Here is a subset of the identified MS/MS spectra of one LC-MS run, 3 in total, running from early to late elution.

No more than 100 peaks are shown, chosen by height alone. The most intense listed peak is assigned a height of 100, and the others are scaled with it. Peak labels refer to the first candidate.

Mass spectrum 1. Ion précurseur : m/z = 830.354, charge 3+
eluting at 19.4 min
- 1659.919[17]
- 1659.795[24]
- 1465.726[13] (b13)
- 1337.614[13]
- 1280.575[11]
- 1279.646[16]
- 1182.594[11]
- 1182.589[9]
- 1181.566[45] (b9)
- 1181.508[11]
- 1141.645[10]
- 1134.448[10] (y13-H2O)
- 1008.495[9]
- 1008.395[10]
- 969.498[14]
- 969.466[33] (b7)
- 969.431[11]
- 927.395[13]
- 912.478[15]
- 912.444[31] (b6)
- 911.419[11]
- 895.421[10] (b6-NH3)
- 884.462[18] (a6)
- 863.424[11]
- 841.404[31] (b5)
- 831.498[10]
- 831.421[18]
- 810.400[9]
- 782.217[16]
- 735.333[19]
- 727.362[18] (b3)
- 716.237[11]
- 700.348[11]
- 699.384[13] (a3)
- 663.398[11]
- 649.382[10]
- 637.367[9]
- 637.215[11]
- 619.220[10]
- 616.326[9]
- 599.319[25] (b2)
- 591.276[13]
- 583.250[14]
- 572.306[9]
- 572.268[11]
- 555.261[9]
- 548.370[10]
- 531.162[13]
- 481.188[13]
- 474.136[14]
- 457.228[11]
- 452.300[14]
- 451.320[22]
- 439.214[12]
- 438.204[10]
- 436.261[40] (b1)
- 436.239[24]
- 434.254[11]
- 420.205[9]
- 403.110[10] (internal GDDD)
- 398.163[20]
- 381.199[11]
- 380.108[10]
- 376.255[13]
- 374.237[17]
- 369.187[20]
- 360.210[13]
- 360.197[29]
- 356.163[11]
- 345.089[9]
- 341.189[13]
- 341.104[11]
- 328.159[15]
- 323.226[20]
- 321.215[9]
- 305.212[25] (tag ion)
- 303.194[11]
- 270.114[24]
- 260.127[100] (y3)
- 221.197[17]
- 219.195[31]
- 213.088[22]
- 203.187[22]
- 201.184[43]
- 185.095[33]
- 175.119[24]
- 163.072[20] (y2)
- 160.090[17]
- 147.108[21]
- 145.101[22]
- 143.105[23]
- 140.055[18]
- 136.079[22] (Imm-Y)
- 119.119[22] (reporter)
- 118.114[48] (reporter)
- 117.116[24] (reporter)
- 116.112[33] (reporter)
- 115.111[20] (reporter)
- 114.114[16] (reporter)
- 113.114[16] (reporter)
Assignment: (+304.21)-MYQGGAGPDVGGAGAGDDDYAPSG
ID confidence: highly likely
Calculated monoisotopic mass: 2488.0756 Da
Matched intensity: 36%
From protein: Heat shock cognate 70 kDa protein (Ahy_A06g027863, A0A445CQ19)
Species: Arachis hypogaea

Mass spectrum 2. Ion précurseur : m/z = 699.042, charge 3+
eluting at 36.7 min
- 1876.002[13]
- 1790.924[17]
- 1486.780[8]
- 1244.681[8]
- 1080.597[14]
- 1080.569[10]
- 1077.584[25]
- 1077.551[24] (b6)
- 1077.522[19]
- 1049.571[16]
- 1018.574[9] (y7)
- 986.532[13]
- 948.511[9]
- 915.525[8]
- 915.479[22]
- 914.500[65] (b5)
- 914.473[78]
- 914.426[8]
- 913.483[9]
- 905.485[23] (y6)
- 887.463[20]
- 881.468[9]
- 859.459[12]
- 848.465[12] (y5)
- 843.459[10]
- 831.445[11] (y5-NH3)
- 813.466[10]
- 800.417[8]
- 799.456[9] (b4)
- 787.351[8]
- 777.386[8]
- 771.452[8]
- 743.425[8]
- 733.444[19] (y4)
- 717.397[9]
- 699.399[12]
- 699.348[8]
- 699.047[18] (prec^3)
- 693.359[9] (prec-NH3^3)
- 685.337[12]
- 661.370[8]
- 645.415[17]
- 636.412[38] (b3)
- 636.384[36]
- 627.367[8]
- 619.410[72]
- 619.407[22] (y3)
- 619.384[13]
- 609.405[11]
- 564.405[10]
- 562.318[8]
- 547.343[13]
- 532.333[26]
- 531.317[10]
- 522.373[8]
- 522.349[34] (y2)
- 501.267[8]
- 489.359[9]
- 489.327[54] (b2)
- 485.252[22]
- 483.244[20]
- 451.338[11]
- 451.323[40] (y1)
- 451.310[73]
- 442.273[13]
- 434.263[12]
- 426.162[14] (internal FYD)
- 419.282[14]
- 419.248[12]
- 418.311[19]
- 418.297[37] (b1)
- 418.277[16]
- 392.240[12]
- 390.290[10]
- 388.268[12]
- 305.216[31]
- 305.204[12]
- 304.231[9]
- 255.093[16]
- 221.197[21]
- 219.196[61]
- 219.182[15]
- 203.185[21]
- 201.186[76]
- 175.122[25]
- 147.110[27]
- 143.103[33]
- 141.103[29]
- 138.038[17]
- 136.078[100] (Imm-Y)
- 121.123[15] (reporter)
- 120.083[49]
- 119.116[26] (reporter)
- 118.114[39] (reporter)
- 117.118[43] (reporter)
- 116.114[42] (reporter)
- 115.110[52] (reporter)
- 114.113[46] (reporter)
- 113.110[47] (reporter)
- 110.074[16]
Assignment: (+304.21)-LAFYDYIGN(+0.98)NPAK(+304.21)
ID confidence: highly likely
Calculated monoisotopic mass: 2094.1247 Da
Matched intensity: 38%

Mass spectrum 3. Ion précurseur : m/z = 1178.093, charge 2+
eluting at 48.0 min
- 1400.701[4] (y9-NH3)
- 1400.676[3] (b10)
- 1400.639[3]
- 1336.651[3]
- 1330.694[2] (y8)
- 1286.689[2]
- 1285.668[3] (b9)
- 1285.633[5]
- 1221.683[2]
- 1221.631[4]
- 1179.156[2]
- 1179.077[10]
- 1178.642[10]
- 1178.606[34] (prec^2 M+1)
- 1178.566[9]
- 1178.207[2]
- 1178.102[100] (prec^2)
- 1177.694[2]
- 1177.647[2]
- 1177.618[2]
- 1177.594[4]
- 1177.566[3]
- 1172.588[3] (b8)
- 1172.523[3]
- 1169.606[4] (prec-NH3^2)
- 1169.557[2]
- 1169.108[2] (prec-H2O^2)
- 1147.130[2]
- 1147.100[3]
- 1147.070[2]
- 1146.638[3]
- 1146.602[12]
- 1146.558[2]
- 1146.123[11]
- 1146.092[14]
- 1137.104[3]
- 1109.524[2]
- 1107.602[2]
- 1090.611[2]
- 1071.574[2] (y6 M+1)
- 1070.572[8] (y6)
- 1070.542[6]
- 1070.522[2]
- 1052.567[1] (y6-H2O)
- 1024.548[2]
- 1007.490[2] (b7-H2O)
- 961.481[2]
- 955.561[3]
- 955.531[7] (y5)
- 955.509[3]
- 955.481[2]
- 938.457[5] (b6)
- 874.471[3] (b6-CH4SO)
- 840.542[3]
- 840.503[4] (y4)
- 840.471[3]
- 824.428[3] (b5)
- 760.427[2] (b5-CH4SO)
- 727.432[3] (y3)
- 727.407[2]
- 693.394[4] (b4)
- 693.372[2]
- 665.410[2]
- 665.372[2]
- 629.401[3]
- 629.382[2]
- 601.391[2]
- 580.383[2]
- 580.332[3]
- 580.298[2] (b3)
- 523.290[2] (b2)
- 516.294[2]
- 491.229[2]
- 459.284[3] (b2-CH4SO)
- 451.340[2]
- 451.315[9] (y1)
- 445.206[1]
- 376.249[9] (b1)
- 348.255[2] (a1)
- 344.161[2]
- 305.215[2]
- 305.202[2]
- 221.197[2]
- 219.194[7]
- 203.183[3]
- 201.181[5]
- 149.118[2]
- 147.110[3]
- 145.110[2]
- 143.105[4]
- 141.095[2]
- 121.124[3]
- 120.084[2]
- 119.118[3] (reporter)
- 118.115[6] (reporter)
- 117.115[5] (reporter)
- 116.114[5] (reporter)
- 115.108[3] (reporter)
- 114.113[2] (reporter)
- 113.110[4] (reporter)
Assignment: (+304.21)-AM(+15.99)GIMNSFIN(+0.98)DIFEK(+304.21)
ID confidence: almost certain
Calculated monoisotopic mass: 2354.2112 Da
Matched intensity: 54%

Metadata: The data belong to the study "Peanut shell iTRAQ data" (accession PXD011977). Material from Arachis hypogaea was analysed. Experimental condition: run type: fraction series; material: shell; extract: high-pH reversed-phase peptide fraction; itraq channels: mixed treatment conditions. The peptides result from digestion with trypsin. Measured on TripleTOF 5600.